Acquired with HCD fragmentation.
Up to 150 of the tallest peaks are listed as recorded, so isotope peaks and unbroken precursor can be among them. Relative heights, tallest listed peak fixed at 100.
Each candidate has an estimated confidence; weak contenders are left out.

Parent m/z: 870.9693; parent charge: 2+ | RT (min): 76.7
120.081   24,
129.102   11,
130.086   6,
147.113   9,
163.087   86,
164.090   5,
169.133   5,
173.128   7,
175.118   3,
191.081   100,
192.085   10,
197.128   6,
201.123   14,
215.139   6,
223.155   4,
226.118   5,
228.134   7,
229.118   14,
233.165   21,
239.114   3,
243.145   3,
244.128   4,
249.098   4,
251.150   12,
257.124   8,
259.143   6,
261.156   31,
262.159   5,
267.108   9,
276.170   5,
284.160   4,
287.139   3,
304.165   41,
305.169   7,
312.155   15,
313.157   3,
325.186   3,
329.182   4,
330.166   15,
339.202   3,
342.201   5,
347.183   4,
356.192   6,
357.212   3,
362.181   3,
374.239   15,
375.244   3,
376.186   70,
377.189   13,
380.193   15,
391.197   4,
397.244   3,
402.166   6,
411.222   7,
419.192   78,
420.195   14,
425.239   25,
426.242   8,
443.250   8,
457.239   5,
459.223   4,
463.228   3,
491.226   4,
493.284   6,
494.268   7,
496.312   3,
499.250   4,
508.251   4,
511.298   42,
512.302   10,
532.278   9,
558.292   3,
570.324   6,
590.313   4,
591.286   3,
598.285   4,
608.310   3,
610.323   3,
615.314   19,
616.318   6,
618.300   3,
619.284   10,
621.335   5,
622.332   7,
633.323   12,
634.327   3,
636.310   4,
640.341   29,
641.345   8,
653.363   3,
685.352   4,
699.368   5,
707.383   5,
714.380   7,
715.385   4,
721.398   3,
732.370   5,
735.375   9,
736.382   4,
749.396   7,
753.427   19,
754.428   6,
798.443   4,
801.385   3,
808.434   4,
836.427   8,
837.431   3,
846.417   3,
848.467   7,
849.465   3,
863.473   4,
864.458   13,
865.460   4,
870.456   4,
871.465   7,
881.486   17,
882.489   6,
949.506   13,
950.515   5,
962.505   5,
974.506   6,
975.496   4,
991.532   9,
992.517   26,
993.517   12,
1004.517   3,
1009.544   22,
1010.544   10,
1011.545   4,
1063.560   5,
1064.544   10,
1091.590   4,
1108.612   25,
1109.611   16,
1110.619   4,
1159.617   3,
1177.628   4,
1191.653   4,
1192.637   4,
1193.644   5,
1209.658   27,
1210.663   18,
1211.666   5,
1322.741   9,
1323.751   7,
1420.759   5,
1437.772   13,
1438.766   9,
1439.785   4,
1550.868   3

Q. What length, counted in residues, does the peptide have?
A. A total of 14 residues.

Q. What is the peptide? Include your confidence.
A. (+43.01)-FLDLTVQQIEHLNK (99%)

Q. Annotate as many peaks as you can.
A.
b1 191.081
a1 163.087
b3 419.192
y4 511.298
b2 304.165
y2 261.156
y5 640.341
y10 1209.658
y8-NH3 992.517
y9 1108.612
immonium F 120.081
y8 1009.544
b5-H2O 615.314
y6 753.427
y10 13C 1210.663
y7 881.486
y9 13C 1109.611
int(DLT-H2O) 312.155
int(IEH) 380.193
int(DLT) 330.166
y3 374.239
b3 13C 420.195
int(LD) 229.118
int(TV) 201.123
y12 1437.772
y7-NH3 864.458
y8-NH3 13C 993.517
int(HL) 251.150
b5 633.323
y1-H2O 129.102
b1 13C 192.085
y8 13C 1010.544
y4 13C 512.302
b4 532.278
int(EH) 267.108
y12 13C 1438.766
y11 1322.741
y8-H2O 991.532
y1 147.113
int(LDLT) 443.250
y5 13C 641.345
int(QQ) 257.124
b2 13C 305.169
b6-H2O 714.380
y5-H2O 622.332
y4-NH3 494.268
y11 13C 1323.751
int(TV-CO) 173.128
int(VQ) 228.134
int(LT-H2O) 197.128
y6 13C 754.428
y1-NH3 130.086
int(LT) 215.139
y7 13C 882.489
y4-H2O 493.284
b5-H2O 13C 616.318
int(VQQ) 356.192
y10-NH3 13C 1193.644
a1 13C 164.090
y2 13C 262.159
int(TVQQ) 457.239
int(LDL) 342.201
a2 276.170
y10 13C2 1211.666
y8 13C2 1011.545
int(HL-CO) 223.155
int(QIEH) 508.251
a3 391.197
y7-NH3 13C 865.460
y7-H2O 863.473
int(TVQ) 329.182
y2-NH3 244.128
int(QQIE) 499.250
y9-NH3 1091.590
int(EH-H2O) 249.098
y9 13C2 1110.619
y10-NH3 1192.637
y10-H2O 1191.653
b6-H2O 13C 715.385
y2-H2O 243.145
y3-NH3 357.212
int(EH-CO) 239.114
int(DLT-H2O) 13C 313.157
y3 13C 375.244
y11-NH3^2+ 653.363
int(IEH-H2O) 362.181
b5 13C 634.327

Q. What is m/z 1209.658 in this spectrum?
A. Ion y10 is the peak at m/z 1209.658: the last 10 residues (TVQQIEHLNK), charge 1+.

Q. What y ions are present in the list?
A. y1, y2, y3, y4, y5, y6, y7, y8, y9, y10, y11 and y12.

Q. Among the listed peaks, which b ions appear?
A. b1, b2, b3, b4 and b5.

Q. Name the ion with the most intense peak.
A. What appears at m/z 191.081 is b1, namely the first residue (F), charge 1+.